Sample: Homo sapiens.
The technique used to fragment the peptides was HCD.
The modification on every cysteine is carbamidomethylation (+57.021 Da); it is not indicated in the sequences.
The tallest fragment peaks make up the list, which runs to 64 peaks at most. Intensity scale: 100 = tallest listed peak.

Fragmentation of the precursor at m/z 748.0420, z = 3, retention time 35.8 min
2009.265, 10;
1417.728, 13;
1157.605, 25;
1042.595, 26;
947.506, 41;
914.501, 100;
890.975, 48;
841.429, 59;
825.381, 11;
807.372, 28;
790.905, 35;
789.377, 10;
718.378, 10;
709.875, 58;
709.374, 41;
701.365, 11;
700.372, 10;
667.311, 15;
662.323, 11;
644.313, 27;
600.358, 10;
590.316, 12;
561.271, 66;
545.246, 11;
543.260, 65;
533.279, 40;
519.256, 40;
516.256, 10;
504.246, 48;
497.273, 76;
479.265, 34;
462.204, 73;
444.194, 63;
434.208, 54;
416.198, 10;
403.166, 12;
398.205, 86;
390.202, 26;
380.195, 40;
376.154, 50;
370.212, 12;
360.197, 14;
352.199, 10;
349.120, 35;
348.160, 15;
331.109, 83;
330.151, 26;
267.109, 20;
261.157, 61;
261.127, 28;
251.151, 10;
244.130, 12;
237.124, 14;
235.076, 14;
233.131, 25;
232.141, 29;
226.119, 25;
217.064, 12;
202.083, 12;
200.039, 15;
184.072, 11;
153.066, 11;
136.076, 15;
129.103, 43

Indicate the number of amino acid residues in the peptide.
20 residues in total.

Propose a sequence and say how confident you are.
1. GGSM(+15.99)LVTYPYDKPVQTVENK | confident, 99%

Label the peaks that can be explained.
914.501 = y8 | 398.205 = b5-CH4SO | 331.109 = b4-H2O | 497.273 = b6-CH4SO | 462.204 = b5 | 561.271 = b6 | 543.260 = b6-H2O | 444.194 = b5-H2O | 261.157 = y2 | 841.429 = y14(2+) | 709.875 = y12(2+) 13C | 434.208 = a5 | 376.154 = PYD internal | 504.246 = PYDK internal | 129.103 = y1-H2O | 709.374 = y12(2+) | 947.506 = y16(2+) | 533.279 = a6 | 349.120 = b4 | 790.905 = y13(2+) | 261.127 = M(+15.99)L internal | 807.372 = b8-H2O | 644.313 = b7-H2O | 330.151 = SM(+15.99)L-H2O internal | 1042.595 = y9 | 390.202 = y3 | 233.131 = M(+15.99)L-CO internal | 348.160 = SM(+15.99)L internal | 136.076 = imm(Y) | 360.197 = M(+15.99)LV internal | 235.076 = SM(+15.99) internal | 1417.728 = y12 | 590.316 = y5 | 244.130 = y2-NH3 | 217.064 = SM(+15.99)-H2O internal | 202.083 = b3 | 184.072 = b3-H2O | 825.381 = b8 | 662.323 = b7 | 718.378 = y6 | 700.372 = y6-H2O

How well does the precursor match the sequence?
The computed m/z is 748.0402; the error is therefore +2.4 ppm.